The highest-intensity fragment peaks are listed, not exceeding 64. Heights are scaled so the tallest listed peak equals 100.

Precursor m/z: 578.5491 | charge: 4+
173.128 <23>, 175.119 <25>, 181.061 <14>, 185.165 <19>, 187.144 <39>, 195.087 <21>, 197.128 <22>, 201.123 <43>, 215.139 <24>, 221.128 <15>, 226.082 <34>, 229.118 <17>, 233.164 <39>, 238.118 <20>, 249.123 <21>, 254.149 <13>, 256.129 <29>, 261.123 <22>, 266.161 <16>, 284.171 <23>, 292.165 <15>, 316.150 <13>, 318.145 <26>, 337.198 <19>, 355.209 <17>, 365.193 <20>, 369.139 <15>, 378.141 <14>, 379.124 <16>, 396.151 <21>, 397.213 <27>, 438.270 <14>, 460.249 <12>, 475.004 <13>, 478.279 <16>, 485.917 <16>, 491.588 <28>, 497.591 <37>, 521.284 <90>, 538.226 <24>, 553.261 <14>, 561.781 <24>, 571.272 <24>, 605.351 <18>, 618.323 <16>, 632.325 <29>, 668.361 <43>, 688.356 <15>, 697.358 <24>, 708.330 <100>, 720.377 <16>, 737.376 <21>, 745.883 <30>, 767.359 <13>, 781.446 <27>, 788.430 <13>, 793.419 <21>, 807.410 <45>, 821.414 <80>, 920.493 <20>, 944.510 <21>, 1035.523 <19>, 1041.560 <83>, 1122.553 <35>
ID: AVGHLDDLPGTLSDLSDLHAHK
Confidence: 99%
Mods: none
Monoisotopic mass: 2310.1604 Da
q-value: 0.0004
Order taken from the database: A1-H4, G10-T11, L18-H19, H21-K22
Ions assigned: 238.12 = int(PGT-18), 256.13 = int(PGT), 266.16 = y2-18, 284.17 = y2, 316.15 = int(LSD), 337.20 = y3-18, 355.21 = y3, 365.19 = b4, 478.28 = b5, 497.59 = y14^3, 561.78 = y10^2, 571.27 = int(PGTLSD), 605.35 = y5, 618.32 = y11^2, 688.36 = y13-18^2, 697.36 = y13^2, 708.33 = b7, 720.38 = y6, 737.38 = y14-17^2, 745.88 = y14^2, 793.42 = y15-18^2, 807.41 = y7, 821.41 = b8, 920.49 = y8, 1035.52 = y9, 1122.55 = y10

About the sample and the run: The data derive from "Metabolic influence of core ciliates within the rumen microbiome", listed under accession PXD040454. The sample was sourced from Capra hircus. The sample: material: rumen fluid. The digest was prepared with trypsin. The peptides were measured on Q Exactive HF.